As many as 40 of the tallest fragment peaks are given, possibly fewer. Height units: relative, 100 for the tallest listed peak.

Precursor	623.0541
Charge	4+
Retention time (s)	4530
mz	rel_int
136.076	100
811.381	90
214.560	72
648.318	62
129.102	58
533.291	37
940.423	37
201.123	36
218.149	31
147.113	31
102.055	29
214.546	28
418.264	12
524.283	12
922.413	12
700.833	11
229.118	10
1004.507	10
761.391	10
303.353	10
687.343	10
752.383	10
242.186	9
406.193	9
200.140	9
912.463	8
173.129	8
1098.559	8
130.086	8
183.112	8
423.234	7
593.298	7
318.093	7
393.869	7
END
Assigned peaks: 147.113 = y1, 218.149 = y2, 418.264 = y4, 533.291 = y5, 648.318 = y6, 811.381 = y7, 406.193 = y7²⁺, 940.423 = y8, 229.118 = b2, 129.102 = y1-H2O, 130.086 = y1-NH3, 200.140 = y2-H2O, 922.413 = y8-H2O, 102.055 = a1, 201.123 = a2, 242.186 = int(LK), 318.093 = int(DDS), 136.076 = immonium Y
Top hit: EVLKEYENKSESIEYDDSIAK (high)
Modifications: none; Formula: C108H169N25O42; Matched intensity: 72%; Bonds covered: 8 of 20; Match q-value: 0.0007; Protein: Aspartokinase (NAMH_1214, B9LAF0); Measured neutral mass: 2488.187 Da; Order not shown by the fragments: E1-V2, L3-I13, S18-I19

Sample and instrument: The material is from Nautilia sp. PV-1. Sample details: strain: PV-1; material: cells; genome: NZ_CP026530. Cleaved with trypsin. The measurements were made on Q Exactive HF.